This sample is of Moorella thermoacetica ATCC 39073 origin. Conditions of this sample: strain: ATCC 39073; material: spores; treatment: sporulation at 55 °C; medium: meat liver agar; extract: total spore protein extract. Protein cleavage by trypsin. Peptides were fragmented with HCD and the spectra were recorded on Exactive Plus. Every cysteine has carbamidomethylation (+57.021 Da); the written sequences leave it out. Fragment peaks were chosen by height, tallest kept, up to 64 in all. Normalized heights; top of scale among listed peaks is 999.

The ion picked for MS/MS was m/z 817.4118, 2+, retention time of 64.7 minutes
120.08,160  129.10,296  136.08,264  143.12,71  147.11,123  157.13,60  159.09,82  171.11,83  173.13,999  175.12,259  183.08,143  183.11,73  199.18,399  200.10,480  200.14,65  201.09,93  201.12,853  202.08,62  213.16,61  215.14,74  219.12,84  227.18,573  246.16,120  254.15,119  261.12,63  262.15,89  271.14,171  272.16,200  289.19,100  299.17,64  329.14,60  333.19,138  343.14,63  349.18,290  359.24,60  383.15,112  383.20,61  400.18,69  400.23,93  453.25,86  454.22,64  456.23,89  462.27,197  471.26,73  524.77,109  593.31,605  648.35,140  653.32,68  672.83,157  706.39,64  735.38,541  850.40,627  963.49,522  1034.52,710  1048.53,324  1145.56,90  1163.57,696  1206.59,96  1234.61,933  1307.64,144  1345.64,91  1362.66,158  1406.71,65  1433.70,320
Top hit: TVAQAEALDSWLSSR (99%)
Mods: none
Calculated monoisotopic mass: 1632.8107 Da
Intensity explained: 67%
Bond coverage: 13 of 14
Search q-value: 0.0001
Ion assignments:
ion	m/z
int(VA-CO)	143.12
imm. W	159.09
int(VA)	171.11
a2	173.13
y1	175.12
int(AE-H2O)	183.08
b2-H2O	183.11
int(AQ)	200.10
int(AE)	201.09
b2	201.12
b3-H2O	254.15
y2	262.15
int(AQA)	271.14
b3	272.16
int(VAQ)	299.17
int(QAE)	329.14
y3	349.18
int(AQAE)	400.18
b5-H2O	453.25
y4	462.27
y5	648.35
b7-H2O	653.32
y12-H2O++	672.83
y6	735.38
y7	850.40
y8	963.49
y9	1034.52
y10-H2O	1145.56
y10	1163.57
y11	1234.61
y12-NH3	1345.64
y12	1362.66
y13	1433.70